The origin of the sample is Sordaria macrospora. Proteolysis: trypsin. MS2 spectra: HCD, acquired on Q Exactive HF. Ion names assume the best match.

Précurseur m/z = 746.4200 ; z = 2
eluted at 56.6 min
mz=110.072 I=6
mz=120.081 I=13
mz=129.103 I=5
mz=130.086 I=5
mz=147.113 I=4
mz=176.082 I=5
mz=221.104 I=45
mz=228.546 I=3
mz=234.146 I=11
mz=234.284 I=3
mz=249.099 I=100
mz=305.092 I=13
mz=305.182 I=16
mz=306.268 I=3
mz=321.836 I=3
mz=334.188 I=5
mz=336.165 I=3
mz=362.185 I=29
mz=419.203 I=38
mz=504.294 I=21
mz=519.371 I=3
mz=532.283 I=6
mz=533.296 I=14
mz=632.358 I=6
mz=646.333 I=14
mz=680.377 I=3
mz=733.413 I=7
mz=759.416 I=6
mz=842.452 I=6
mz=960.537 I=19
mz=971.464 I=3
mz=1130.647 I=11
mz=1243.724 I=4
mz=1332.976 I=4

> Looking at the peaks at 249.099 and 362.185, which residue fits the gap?
The gap equals 113.086 and corresponds to leucine or isoleucine (L/I), which has a residue mass of 113.084.

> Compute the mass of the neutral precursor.
By the relation M = (m/z − 1.00728) × 2, M is 1490.825 Da.

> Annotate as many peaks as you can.
b2 (249.099), a2 (221.104), b4 (419.203), b3 (362.185), a5 (504.294), y9 (960.537), y3 (305.182), y5 (533.296), b6 (646.333), y2 (234.146), y11 (1130.647), y7 (733.413), b5 (532.283), imm(H) (110.072), b7 (759.416), y6 (632.358), b8-H2O (842.452), a3 (334.188), y1-NH3 (130.086), y1-H2O (129.103), y12 (1243.724), y1 (147.113)

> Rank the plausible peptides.
  [-17.0265]-QHLGINLTVIDASK, probability 90%

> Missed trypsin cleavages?
Count: 0.

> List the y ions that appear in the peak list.
y1, y2, y3, y5, y6, y7, y9, y11 and y12.

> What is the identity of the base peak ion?
mz=249.099; ion=b2; description=the first 2 residues (QH), charge 1+